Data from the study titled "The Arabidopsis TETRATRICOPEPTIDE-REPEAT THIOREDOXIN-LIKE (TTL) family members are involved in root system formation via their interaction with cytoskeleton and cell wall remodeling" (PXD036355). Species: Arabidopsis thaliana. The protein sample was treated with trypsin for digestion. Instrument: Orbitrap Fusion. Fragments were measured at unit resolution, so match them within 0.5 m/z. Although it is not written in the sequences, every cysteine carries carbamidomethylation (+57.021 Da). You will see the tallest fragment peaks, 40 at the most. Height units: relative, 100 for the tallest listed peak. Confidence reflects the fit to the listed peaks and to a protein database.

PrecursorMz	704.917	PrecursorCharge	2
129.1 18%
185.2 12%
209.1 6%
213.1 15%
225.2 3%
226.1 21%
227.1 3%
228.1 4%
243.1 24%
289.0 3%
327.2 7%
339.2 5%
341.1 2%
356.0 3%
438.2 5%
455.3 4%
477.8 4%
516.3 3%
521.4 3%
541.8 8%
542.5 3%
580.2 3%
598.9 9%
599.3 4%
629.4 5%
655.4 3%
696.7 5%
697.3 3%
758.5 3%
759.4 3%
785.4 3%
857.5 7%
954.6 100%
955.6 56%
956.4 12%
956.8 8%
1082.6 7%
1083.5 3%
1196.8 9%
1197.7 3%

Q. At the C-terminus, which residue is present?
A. Arginine (R)

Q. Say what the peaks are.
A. 954.6 y9, 955.6 y9 isotope, 213.1 b2, 185.2 a2, 1196.8 y11, 598.9 y11^2+, 541.8 y10^2+, 327.2 b3, 1082.6 y10, 857.5 y8, 629.4 y6, 477.8 y9^2+, 455.3 b4, 758.5 y7, 1197.7 y11 isotope, 1083.5 y10 isotope, 516.3 y5, 289.0 y3, 655.4 y12^2+

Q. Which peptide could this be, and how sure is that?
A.
1. VLNKPVEIQVGGR | 0.99

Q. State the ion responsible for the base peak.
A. m/z 954.6 is identified as y9, representing the last 9 residues (PVEIQVGGR), charge 1+.